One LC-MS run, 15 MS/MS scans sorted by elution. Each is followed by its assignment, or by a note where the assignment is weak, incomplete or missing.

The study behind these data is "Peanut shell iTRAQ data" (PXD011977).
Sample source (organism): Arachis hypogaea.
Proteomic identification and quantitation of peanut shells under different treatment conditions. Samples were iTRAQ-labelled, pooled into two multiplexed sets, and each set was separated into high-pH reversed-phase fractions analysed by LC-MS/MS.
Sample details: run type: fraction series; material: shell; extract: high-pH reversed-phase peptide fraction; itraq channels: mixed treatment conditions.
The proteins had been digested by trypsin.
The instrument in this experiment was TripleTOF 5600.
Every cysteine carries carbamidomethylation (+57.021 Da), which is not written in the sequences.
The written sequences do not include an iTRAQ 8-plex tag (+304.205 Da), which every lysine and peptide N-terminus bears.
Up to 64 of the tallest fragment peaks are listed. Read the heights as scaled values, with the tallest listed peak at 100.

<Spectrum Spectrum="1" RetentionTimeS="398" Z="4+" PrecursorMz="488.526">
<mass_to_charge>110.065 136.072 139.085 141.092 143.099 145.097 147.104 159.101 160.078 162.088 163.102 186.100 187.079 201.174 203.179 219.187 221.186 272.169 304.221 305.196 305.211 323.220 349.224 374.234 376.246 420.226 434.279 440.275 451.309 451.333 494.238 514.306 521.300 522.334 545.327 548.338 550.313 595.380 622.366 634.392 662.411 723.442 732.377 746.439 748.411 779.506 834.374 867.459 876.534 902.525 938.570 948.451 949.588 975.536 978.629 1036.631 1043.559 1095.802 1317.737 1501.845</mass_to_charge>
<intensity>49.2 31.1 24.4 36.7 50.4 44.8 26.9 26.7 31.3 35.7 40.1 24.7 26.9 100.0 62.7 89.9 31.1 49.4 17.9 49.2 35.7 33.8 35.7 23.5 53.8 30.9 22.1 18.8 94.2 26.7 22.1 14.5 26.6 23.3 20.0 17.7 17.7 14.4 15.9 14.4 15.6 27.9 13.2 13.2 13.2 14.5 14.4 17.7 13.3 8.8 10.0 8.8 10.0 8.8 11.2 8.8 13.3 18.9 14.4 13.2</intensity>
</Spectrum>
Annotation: -
Peptide call: unidentified

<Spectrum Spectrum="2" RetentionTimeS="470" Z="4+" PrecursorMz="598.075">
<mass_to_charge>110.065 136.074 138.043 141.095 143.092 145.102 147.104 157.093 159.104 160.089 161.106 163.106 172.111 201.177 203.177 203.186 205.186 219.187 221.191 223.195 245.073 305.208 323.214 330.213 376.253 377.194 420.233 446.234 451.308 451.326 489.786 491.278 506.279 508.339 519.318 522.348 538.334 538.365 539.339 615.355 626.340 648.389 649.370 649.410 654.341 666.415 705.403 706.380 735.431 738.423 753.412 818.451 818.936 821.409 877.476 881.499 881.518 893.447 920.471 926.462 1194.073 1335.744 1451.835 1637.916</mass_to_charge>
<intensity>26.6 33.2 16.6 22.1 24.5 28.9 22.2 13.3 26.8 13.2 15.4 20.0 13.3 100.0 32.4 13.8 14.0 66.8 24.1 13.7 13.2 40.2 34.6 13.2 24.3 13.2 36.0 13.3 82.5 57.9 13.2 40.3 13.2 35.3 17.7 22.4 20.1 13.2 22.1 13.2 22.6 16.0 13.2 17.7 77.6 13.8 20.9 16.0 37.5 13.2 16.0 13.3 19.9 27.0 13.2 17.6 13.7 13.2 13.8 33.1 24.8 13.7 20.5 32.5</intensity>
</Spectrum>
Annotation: -
Peptide call: unassigned

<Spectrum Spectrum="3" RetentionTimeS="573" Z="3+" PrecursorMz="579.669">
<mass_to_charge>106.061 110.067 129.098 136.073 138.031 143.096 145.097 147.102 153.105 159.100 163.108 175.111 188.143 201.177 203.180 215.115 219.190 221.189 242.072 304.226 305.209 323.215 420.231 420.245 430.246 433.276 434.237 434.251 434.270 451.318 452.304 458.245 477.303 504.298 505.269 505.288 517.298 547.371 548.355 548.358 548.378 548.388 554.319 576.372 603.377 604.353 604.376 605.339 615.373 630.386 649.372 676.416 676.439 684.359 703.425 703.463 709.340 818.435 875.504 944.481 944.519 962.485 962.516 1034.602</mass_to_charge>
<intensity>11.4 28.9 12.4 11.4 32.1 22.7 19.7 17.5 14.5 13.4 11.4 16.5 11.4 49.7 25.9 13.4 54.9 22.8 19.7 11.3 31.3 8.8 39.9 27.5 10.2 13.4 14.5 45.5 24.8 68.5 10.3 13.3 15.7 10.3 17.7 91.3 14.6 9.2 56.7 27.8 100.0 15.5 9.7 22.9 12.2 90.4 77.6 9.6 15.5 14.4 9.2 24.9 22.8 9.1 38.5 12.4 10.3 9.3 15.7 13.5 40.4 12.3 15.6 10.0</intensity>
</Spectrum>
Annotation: -
Peptide call: no confident match

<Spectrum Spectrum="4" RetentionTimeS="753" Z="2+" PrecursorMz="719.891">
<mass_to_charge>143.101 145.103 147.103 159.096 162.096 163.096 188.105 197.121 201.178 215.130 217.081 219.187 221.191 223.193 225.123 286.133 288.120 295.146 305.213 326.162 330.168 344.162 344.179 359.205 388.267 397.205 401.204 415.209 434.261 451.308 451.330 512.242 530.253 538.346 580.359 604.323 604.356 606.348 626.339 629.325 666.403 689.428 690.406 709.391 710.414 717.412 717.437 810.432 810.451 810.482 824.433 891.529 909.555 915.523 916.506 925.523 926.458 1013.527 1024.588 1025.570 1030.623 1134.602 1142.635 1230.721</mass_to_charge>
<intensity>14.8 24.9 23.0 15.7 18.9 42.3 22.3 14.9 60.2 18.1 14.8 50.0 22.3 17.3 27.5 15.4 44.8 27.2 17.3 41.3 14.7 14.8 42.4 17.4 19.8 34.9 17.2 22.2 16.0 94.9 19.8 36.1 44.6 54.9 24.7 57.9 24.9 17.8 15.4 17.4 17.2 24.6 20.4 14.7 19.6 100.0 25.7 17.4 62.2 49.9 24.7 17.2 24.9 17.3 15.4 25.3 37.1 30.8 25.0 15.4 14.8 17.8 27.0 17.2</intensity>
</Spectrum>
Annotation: -
Peptide call: none found

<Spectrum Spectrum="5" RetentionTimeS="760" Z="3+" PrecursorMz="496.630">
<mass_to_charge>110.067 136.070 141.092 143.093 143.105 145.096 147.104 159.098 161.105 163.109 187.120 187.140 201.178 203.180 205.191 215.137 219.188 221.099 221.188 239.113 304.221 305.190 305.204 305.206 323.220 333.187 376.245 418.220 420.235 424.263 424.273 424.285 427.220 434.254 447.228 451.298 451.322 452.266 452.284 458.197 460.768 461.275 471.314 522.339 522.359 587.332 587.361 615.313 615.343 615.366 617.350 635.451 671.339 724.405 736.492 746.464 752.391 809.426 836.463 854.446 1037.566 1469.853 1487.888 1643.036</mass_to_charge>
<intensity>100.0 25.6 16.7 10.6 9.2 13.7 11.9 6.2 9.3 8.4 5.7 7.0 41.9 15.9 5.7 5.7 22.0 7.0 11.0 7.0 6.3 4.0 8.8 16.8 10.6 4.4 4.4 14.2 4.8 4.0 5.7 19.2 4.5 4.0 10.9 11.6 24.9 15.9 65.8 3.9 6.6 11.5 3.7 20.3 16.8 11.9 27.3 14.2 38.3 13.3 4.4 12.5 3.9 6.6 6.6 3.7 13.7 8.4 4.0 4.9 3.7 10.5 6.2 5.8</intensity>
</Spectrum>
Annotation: 418.22: b4-H2O++; 424.29: a1; 451.32: y1; 452.28: b1; 522.36: y2; 587.36: a2; 615.34: b2; 635.45: y3; 724.41: a3; 736.49: y4; 752.39: b3; 1037.57: b6; 1487.89: parent
Peptide call: FYHTLAK
Chance of being right: 90%
Elemental formula: C57[13C]14H110N16[15N]2O16
Backbone bonds with an ion: 6 of 6
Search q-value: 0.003
Order taken from the database: none

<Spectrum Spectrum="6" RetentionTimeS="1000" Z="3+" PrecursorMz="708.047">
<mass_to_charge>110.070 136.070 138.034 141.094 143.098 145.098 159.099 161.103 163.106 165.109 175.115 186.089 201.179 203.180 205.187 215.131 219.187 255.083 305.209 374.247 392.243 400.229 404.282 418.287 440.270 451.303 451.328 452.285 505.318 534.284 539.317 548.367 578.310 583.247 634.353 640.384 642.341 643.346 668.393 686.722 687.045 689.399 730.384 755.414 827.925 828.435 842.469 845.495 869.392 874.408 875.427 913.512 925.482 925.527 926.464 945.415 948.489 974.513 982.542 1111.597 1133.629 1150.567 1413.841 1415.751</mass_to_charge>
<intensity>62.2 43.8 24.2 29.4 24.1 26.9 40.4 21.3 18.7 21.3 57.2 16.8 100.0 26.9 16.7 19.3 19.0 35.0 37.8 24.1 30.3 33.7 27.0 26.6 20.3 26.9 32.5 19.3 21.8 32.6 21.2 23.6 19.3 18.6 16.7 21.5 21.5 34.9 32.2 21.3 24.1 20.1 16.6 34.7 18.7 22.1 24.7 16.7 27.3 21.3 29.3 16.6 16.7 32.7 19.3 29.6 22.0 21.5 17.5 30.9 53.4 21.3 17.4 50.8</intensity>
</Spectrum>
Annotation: -
Peptide call: no confident match

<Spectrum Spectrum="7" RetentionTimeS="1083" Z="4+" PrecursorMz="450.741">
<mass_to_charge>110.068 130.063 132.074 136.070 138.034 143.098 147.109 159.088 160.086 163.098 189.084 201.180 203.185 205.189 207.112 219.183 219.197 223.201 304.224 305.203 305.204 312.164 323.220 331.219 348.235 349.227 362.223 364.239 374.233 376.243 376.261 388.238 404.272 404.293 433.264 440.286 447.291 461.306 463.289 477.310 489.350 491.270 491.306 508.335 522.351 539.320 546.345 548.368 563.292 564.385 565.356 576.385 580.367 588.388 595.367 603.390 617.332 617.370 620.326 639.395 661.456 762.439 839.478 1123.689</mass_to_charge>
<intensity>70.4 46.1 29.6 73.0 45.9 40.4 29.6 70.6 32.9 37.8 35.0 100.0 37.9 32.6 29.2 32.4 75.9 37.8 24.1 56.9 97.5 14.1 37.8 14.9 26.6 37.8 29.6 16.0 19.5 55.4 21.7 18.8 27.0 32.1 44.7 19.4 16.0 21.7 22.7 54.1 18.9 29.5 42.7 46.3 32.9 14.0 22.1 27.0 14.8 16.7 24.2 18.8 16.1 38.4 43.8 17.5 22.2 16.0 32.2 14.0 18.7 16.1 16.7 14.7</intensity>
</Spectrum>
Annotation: 159.09: W immonium; 376.24: b1; 463.29: a2; 491.27: b2; 491.31: y2-NH3; 508.34: y2; 595.37: y3; 620.33: b3
Peptide call: ADEVDNWASGK
Chance of being right: 45%
Other possibilities: another sequence or form, probability 55%

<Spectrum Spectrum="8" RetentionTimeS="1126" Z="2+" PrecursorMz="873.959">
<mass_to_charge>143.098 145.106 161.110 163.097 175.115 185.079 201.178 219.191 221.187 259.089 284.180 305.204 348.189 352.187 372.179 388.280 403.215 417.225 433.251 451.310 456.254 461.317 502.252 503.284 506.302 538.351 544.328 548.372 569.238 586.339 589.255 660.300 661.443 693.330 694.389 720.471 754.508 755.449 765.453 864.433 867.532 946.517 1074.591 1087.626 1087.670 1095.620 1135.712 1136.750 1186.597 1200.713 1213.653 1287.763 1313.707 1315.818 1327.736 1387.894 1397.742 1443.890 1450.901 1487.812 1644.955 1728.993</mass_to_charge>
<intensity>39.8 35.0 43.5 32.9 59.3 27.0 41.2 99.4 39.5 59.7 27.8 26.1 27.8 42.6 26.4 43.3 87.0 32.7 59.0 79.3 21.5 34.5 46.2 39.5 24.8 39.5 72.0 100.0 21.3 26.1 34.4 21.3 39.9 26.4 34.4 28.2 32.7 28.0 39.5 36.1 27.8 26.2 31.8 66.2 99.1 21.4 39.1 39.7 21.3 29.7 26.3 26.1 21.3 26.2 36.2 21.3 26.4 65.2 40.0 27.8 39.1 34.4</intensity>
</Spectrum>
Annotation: -
Peptide call: no reliable match

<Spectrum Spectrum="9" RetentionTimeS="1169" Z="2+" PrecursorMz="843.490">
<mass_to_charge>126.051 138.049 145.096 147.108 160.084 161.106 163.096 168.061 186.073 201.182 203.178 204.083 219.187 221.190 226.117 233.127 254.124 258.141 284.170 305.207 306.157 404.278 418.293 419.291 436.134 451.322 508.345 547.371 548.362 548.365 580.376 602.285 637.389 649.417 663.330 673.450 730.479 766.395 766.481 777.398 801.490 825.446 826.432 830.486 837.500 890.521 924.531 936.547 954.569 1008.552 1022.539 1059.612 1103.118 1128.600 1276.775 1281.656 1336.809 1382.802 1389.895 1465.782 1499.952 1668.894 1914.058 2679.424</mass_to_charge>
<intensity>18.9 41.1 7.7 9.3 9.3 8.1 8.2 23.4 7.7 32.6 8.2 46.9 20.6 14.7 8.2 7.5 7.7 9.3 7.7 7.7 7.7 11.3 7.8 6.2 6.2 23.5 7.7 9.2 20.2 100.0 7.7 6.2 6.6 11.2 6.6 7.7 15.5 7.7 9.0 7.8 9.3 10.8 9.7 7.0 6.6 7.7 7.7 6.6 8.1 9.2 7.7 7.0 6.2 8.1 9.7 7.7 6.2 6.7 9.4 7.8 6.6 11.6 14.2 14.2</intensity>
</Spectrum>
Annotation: -
Peptide call: unknown

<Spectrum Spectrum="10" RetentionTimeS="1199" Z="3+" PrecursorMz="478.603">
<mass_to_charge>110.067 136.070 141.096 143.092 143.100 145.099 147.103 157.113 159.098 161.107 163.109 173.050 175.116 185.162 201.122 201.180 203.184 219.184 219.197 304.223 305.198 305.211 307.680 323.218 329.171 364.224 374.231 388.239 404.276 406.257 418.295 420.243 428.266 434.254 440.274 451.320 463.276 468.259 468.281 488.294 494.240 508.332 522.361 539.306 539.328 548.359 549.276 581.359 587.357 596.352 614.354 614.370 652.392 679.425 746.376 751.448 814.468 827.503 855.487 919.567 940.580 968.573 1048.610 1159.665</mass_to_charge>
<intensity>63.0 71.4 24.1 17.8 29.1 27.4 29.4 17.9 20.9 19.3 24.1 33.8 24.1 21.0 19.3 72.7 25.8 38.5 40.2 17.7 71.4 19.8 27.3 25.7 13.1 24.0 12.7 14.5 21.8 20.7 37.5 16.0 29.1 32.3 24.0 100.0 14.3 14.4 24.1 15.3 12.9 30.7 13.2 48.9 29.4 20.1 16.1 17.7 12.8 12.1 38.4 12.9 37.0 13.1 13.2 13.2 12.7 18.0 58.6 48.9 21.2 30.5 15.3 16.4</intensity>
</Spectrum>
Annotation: -
Peptide call: no reliable match

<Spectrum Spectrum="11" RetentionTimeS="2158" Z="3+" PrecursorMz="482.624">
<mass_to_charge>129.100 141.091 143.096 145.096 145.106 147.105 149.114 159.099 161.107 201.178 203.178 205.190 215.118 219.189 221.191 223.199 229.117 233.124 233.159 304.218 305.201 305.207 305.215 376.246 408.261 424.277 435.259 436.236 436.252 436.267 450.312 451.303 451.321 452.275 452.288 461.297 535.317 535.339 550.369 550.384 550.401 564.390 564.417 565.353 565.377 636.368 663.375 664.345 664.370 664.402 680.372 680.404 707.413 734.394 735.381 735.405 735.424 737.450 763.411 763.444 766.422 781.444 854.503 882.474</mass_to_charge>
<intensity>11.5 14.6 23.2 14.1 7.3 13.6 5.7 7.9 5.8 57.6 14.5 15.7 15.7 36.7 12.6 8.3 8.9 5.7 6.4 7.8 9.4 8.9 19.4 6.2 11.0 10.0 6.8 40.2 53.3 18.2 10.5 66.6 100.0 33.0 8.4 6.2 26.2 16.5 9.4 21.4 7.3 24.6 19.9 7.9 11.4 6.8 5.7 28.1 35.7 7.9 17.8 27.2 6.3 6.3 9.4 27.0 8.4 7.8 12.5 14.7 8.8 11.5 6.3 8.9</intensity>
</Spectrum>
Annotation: 305.22: intact tag; 408.26: a1; 436.25: b1; 451.32: y1; 535.32: b2; 636.37: a3; 664.37: b3; 707.41: a4; 735.41: b4; 882.47: b5
Peptide call: MVEAFLK
Chance of being right: 90%
Elemental formula: C53[13C]14H112N14[15N]2O16S
Backbone bonds with an ion: 6 of 6
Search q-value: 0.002
Order taken from the database: none

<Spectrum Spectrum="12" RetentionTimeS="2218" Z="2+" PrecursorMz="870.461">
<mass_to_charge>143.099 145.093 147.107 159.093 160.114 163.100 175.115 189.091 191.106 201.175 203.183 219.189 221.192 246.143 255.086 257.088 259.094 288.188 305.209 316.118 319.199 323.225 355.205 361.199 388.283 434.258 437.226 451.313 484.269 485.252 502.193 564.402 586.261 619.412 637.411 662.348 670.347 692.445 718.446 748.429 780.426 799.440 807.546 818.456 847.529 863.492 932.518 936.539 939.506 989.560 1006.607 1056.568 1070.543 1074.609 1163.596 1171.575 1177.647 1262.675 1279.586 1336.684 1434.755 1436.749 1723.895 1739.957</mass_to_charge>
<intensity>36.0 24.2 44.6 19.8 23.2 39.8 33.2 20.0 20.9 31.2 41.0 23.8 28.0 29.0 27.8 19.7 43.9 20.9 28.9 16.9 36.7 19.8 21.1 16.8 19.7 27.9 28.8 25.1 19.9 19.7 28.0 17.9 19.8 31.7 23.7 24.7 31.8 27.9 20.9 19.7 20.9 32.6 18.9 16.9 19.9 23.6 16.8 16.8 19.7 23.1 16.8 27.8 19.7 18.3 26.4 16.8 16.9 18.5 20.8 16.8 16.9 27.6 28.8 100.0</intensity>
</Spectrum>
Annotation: -
Peptide call: no peptide assigned

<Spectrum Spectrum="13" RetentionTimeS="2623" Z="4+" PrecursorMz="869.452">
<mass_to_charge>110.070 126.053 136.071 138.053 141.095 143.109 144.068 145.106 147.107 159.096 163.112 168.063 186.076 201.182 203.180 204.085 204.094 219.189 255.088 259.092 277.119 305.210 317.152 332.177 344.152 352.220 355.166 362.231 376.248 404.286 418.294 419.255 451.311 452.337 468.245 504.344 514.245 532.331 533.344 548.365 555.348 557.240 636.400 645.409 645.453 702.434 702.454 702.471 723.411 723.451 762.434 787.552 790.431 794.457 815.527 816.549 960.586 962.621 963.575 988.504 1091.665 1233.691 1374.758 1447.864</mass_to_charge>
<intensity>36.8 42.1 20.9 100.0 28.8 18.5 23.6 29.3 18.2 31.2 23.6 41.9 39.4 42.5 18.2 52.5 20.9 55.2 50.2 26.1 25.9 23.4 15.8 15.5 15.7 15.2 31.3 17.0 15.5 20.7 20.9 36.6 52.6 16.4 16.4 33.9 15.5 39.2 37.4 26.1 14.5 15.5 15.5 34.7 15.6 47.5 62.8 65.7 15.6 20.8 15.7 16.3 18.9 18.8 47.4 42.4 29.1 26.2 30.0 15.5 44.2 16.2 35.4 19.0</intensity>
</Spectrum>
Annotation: -
Peptide call: no reliable match

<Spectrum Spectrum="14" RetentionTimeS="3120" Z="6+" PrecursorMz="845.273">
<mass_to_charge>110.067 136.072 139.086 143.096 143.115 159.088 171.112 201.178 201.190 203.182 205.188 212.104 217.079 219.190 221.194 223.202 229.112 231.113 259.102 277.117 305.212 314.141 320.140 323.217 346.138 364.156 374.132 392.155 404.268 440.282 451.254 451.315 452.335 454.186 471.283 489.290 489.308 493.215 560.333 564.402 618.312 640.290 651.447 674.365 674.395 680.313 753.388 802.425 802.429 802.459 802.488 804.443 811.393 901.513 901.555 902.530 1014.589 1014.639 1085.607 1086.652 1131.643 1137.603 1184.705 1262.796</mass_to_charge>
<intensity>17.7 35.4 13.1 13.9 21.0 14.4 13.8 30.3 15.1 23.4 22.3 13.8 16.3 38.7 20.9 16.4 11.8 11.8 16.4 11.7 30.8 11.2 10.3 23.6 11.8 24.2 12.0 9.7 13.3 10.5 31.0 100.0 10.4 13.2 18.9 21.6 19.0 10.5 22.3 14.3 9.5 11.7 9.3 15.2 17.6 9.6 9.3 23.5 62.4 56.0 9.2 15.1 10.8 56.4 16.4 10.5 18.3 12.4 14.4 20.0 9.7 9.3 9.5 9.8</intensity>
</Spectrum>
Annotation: -
Peptide call: no reliable match

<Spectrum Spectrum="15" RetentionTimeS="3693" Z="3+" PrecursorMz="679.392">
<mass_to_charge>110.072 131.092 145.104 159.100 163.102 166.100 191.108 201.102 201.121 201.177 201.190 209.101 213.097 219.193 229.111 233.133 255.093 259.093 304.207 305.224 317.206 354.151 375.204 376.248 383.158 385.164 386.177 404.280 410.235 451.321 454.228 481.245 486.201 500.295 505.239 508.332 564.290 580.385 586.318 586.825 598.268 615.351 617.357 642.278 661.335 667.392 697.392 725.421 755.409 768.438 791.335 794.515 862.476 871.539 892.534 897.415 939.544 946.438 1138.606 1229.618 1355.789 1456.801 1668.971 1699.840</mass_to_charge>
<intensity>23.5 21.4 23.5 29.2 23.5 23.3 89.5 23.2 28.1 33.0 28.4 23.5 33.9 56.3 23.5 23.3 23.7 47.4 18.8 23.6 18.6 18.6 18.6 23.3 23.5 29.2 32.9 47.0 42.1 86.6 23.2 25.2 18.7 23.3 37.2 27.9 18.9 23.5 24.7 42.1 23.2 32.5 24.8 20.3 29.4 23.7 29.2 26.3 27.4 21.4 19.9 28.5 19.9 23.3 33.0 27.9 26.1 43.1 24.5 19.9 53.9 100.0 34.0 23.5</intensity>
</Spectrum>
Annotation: -
Peptide call: unassigned